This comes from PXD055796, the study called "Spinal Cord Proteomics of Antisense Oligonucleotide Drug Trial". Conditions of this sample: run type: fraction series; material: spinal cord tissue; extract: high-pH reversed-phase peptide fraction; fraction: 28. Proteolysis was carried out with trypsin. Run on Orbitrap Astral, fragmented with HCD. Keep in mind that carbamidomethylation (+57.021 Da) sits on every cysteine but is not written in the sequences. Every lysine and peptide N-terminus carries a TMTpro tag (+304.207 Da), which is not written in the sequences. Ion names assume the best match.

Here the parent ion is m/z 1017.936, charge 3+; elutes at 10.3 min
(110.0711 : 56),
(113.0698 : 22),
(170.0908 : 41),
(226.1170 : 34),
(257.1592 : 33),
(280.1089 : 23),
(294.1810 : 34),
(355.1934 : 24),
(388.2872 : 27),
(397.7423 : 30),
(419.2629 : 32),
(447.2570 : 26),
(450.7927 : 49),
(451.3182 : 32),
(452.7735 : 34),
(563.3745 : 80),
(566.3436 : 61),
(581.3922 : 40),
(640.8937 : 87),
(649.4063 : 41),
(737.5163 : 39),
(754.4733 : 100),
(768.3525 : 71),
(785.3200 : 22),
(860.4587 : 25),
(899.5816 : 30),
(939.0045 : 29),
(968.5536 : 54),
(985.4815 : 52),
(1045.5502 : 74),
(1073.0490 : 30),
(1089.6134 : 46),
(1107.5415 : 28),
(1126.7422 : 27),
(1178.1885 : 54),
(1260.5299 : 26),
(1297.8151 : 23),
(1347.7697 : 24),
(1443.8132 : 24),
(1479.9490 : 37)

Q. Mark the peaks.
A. 355.1934 internal TPGV, 447.2570 internal YILG, 450.7927 b2++, 451.3182 y1, 452.7735 y5++, 566.3436 y2, 640.8937 b6-NH3++, 649.4063 b6++, 737.5163 b1, 754.4733 b8++, 1089.6134 y7, 1126.7422 b4, 1178.1885 b17-H2O++, 1297.8151 b6, 1443.8132 y11

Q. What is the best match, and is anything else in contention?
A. KYILGNPLTPGVTQGPQIDK
ID confidence: firm
Alternative assignments: none found

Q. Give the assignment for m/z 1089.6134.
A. Ion y7 is the peak at m/z 1089.6134: the last 7 residues (QGPQIDK), charge 1+.

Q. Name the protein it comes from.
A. Aldehyde dehydrogenase 1A1 (ALDH1A1, P00352), residues 329 to 348.

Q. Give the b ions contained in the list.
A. b1, b2, b4, b6 and b8.